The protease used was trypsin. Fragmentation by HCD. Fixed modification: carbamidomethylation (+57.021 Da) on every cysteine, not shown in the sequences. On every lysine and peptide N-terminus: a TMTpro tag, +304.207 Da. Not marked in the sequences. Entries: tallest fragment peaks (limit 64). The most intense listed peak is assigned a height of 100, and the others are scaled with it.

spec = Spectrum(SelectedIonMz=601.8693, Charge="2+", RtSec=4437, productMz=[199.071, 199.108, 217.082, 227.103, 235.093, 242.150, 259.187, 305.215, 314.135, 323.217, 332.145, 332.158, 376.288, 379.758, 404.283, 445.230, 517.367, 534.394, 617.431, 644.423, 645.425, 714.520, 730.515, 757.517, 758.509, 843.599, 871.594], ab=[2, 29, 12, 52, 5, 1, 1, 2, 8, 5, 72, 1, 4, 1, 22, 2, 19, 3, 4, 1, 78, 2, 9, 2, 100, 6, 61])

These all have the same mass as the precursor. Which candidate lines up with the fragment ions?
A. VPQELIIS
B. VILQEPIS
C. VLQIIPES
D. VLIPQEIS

(C)

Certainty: firm
Annotated peaks: 235.093 y2, 332.145 y3, 445.230 y4, 404.283 b1, 517.367 b2, 645.425 b3, 758.509 b4, 871.594 b5, 217.082 y2-H2O, 314.135 y3-H2O, 376.288 a1, 617.431 a3, 730.515 a4, 843.599 a5, 199.108 internal-PE-CO, 227.103 internal-PE, 242.150 internal-LQ, 305.215 cleaved tag